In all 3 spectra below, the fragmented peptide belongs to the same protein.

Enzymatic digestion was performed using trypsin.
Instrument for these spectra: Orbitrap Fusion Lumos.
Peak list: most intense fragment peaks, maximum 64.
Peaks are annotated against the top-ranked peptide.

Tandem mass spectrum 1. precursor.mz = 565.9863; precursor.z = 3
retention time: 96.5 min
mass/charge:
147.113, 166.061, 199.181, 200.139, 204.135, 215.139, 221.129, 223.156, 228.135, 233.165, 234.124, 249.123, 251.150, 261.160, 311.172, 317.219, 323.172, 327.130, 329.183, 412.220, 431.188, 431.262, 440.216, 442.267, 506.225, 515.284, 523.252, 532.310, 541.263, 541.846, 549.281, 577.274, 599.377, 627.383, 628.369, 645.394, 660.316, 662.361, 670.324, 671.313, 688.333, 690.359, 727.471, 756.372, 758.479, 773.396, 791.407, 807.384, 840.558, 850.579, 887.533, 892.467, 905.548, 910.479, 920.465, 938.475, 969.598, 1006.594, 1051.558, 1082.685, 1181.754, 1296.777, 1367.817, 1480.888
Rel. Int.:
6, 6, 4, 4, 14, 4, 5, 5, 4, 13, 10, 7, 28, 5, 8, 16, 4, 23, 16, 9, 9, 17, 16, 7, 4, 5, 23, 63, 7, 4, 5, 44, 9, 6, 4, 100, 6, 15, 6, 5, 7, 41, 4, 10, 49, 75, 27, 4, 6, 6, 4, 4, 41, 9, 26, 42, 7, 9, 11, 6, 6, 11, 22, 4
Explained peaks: 645.394: y6 | 773.396: b7-H2O | 532.310: y5 | 758.479: y7 | 577.274: b5 | 938.475: b8 | 905.548: y8 | 690.359: b6 | 251.150: b2 | 791.407: b7 | 920.465: b8-H2O | 327.130: internal PDN | 431.262: y4 | 329.183: internal NLT | 317.219: y3 | 440.216: internal PDNL | 662.361: a6 | 204.135: y2 | 233.165: internal FI-CO | 1051.558: b9 | 910.479: a8 | 1006.594: y9 | 311.172: internal NLT-H2O | 541.263: internal PDNLT | 442.267: internal ILTN | 688.333: internal PDNLTF | 249.123: internal TF | 147.113: y1 | 627.383: y6-H2O | 223.156: a2 | 261.160: internal FI | 515.284: y5-NH3 | 221.129: internal TF-CO | 549.281: a5 | 628.369: y6-NH3 | 887.533: y8-H2O | 215.139: internal LT | 228.135: internal NL | 200.139: internal NL-CO
Ranked matches:
  LHPDNLTFILTNLGK [very high, 99%]

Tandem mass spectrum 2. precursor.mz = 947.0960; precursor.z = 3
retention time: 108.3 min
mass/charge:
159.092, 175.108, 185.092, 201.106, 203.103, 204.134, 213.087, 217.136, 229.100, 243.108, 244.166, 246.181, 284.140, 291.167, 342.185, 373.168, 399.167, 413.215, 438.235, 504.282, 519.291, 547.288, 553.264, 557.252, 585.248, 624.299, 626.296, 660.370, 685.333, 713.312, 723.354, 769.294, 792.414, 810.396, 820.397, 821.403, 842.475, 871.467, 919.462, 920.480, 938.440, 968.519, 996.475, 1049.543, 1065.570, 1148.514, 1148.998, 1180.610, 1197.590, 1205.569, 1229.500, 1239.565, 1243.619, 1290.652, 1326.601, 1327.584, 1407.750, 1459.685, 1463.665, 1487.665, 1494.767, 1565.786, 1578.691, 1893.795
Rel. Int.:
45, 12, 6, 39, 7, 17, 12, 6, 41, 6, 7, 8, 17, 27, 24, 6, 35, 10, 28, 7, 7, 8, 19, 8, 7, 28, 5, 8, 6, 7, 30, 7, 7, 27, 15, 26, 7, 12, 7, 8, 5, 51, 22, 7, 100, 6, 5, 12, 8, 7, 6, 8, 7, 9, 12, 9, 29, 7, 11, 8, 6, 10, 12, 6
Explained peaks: 159.092: immonium W | 723.354: y7 | 438.235: y4 | 624.299: y6 | 810.396: y8 | 291.167: y3 | 342.185: internal PML | 996.475: y9 | 553.264: y5 | 204.134: y2 | 1326.601: y12 | 175.108: a2 | 1578.691: y14 | 1463.665: y13 | 1239.565: y11 | 203.103: b2 | 1148.514: y20^2 | 185.092: b2-H2O | 1893.795: y16
Ranked matches:
  TTPMLASMIEWDHSNEWSVADFSGK [very high, 99%]

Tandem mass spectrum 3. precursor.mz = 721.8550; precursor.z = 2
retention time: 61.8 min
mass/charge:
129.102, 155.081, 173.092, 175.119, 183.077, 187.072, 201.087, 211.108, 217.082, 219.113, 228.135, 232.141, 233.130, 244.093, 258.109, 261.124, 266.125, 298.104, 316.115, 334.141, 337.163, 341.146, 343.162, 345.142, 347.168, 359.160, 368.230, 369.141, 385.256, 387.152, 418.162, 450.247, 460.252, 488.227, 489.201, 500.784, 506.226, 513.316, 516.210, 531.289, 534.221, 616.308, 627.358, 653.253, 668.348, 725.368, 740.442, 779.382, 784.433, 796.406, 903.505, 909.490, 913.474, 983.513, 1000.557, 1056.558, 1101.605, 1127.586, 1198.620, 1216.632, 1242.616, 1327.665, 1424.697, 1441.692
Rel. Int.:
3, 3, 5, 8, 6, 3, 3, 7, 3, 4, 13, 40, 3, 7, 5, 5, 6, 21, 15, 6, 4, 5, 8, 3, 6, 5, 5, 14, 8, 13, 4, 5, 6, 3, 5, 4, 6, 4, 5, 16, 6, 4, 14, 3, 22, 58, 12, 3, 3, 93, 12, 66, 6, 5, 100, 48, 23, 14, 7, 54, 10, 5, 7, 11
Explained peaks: 796.406: y8 | 909.490: y9 | 725.368: y7 | 1056.558: y10 | 232.141: y2 | 668.348: y6 | 298.104: b3-H2O | 531.289: y5 | 316.115: b3 | 369.141: b4-H2O | 1127.586: y11 | 387.152: b4 | 1242.616: y12 | 175.119: y1 | 534.221: b5 | 347.168: y3 | 460.252: y4 | 266.125: internal AGH | 334.141: internal DAF | 183.077: b2-H2O | 506.226: a5 | 173.092: a2 | 516.210: b5-H2O | 258.109: internal ADA | 337.163: internal AGHA | 219.113: internal AF | 187.072: internal AD | 779.382: y8-NH3 | 201.087: b2
Ranked matches:
  EADAFLAGHAIDGR [very high, 99%]
Further peaks fit a co-eluting peptide: VQDTPYINQPLR, charge 2, m/z 722.38; its peaks: 228.135: b2 | 343.162: b3 | 385.256: y3 | 513.316: y4 | 627.358: y5 | 740.442: y6 | 903.505: y7 | 1000.557: y8 | 1101.605: y9 | 1216.632: y10

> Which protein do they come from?
Malonyl-CoA:ACP transacylase (MAT) domain-containing protein (g.38079, A0A1B6FMW8, Cuerna arida).

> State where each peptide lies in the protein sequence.
LHPDNLTFILTNLGK (50-64), TTPMLASMIEWDHSNEWSVADFSGK (88-112), EADAFLAGHAIDGR (129-142).

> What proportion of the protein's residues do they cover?
They cover 34% of the protein, 54 of its 157 residues.